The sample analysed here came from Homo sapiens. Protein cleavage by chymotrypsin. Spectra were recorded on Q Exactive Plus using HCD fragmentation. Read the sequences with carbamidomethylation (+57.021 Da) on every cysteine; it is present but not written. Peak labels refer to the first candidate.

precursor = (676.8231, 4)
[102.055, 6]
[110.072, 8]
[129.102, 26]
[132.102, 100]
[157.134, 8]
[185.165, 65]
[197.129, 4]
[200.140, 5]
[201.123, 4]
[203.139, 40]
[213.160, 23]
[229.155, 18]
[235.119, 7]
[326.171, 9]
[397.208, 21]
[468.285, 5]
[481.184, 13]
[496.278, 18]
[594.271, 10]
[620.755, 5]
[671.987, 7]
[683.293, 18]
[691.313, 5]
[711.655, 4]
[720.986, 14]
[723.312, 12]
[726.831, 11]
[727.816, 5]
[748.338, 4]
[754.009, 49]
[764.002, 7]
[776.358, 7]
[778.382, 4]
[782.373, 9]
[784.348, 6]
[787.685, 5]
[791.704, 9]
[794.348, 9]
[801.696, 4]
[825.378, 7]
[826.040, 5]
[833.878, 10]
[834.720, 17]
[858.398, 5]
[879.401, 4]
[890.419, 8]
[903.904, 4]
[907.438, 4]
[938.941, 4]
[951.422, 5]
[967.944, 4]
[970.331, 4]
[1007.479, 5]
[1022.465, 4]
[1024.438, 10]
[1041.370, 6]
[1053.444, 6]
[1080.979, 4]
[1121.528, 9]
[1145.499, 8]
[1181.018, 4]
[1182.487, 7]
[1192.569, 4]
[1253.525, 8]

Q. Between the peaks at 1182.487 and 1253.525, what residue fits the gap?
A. It works out to 71.038, which fits alanine (A) (residue mass 71.037).

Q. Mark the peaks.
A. 132.102 [y1], 203.139 [y2], 213.160 [b2], 778.382 [b7], 1053.444 [b9], 1182.487 [b10], 1253.525 [b11], 691.313 [b12²⁺], 726.831 [b13²⁺], 776.358 [b14²⁺], 833.878 [b15²⁺], 890.419 [b16²⁺], 938.941 [b17²⁺], 1007.479 [b18²⁺], 671.987 [b18³⁺], 754.009 [b20³⁺], 791.704 [b21³⁺], 834.720 [b22³⁺], 858.398 [b23³⁺], 907.438 [y8-H2O], 185.165 [a2], 200.140 [int(AK)], 235.119 [int(PH)], 326.171 [int(DIP)], 481.184 [int(PHMD)], 594.271 [int(PHMDI)], 723.312 [int(PHMDIE)], 102.055 [Imm-E], 110.072 [Imm-H]

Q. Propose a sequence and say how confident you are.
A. VLGDQQHCDEAKAVDIPHMDIEAL (high, 99%)